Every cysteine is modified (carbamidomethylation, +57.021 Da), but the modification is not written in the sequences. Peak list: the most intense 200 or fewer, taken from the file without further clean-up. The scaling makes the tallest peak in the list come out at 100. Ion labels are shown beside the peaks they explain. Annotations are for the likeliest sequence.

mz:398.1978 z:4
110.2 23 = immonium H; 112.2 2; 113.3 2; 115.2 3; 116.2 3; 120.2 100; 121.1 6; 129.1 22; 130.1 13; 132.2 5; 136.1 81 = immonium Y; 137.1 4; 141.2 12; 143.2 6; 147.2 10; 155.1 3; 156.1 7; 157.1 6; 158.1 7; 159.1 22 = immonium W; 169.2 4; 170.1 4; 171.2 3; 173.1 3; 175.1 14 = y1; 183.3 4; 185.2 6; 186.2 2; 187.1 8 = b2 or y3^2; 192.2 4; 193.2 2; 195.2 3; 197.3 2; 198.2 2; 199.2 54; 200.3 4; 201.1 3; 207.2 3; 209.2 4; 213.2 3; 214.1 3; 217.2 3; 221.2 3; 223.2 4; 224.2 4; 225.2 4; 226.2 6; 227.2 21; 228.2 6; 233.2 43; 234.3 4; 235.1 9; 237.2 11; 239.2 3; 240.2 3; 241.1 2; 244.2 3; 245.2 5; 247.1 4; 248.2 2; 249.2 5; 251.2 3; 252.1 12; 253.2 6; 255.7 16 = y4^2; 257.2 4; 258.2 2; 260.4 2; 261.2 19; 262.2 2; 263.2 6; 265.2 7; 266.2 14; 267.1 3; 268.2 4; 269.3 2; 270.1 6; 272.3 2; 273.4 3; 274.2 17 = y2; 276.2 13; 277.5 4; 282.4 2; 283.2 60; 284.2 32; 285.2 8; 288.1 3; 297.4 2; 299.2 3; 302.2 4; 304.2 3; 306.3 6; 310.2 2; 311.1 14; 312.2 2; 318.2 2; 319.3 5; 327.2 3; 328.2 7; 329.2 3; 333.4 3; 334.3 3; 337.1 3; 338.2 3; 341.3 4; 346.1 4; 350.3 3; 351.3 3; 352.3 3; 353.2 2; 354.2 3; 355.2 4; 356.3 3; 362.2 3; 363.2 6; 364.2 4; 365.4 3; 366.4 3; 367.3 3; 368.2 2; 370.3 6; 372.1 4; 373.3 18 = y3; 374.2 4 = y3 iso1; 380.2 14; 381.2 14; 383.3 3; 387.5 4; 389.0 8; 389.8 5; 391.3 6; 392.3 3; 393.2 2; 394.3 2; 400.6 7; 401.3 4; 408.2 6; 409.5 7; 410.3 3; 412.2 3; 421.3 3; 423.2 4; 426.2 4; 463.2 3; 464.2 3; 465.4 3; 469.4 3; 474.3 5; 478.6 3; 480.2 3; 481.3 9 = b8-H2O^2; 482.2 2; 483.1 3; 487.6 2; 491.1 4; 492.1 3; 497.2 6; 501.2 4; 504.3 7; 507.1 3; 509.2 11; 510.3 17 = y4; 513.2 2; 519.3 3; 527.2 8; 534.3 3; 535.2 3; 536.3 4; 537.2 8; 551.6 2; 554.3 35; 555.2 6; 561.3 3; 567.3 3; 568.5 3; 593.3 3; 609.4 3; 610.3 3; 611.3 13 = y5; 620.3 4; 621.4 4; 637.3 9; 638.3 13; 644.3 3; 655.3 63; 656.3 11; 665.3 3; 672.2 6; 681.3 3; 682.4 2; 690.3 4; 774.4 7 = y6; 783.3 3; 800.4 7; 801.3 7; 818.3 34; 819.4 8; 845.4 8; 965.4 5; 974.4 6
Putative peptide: ADWDKEAYTHVVR [99%]
PTMs: none
Mass error: -0.8 ppm
Measured neutral mass: 1588.762 Da
Order not fixed by the main ion series: A1-A7

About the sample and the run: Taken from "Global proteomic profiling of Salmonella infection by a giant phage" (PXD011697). Species of origin: Salmonella phage SPN3US. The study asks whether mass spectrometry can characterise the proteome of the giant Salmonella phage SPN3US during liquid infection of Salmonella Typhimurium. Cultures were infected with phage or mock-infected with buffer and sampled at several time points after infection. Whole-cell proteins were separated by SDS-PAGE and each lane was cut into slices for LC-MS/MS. Digestion enzyme: trypsin. Run on Orbitrap Fusion Lumos. Expect fragment mass errors of up to 0.5 m/z.